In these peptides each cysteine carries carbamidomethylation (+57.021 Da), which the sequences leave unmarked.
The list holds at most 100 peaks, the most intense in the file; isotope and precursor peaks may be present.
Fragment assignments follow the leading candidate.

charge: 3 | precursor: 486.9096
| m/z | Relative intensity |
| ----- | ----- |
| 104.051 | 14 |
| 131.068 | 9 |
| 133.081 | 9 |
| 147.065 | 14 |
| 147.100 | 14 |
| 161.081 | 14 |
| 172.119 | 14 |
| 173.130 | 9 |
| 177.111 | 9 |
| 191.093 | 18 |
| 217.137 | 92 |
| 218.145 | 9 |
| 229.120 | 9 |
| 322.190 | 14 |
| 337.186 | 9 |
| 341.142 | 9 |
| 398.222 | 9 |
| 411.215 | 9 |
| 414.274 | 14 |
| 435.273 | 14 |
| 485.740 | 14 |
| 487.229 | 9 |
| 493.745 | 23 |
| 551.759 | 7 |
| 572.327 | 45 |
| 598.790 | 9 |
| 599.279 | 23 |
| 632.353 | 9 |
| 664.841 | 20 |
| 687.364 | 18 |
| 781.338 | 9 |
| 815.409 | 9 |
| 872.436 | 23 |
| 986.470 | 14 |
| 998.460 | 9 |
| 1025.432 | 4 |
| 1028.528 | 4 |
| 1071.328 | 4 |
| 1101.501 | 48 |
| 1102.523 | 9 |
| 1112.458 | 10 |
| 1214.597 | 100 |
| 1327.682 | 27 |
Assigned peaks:
322.190,y2 +FR
435.273,y3 +L
572.327,y4 +H
687.364,y5 +D
815.409,y6 +Q
872.436,y7 +G
986.470,y8 +N
493.745,y8²⁺
1101.501,y9 +D
1214.597,y10 +L
1327.682,y11 +L
598.790,y10-H2O²⁺
599.279,y10-NH3²⁺
217.137,a2
229.120,internal LD
398.222,internal HLF
104.051,imm M
Proposed peptide: MLLDNGQDHLFR
Posterior probability: 0.99
Alternatives: none in contention
Modified residues: none
Calculated monoisotopic mass: 1457.7085 Da
Explained intensity: 65%
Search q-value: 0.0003
Protein: UTP-monosaccharide-1-phosphate uridylyltransferase (LOC101505137, A0A1S2YBV7)
Species: Cicer arietinum

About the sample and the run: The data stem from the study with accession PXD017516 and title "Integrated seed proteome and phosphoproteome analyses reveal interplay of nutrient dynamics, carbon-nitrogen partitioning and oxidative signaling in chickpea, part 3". Species sampled: Cicer arietinum. Phenol extraction with methanolic ammonium acetate precipitation, TFE-based in-solution trypsin digestion, TiO2 phosphopeptide enrichment; LC-MS/MS on TripleTOF 6600. Recorded for this sample: material: seed; extract: TiO2 phosphopeptide enrichment. Digestion enzyme: trypsin. Spectra from TripleTOF 6600.